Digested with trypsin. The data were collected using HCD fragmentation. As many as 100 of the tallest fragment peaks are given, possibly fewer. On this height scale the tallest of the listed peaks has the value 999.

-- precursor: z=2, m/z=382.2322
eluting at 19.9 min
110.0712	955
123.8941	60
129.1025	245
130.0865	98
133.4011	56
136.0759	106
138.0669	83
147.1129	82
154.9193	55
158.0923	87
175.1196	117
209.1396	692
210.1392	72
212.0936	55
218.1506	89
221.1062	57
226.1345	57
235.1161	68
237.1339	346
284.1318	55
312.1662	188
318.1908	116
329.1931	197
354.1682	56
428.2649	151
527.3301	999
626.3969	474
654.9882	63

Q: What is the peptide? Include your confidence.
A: HVVVPGR [confident]

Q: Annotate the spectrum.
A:
m/z 527.3301: y5
m/z 110.0712: immonium H
m/z 209.1396: a2
m/z 626.3969: y6
m/z 237.1339: b2
m/z 329.1931: y3
m/z 312.1662: y3-NH3
m/z 428.2649: y4
m/z 175.1196: y1
m/z 318.1908: b3-H2O
m/z 158.0923: y1-NH3

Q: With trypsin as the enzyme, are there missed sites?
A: No, none.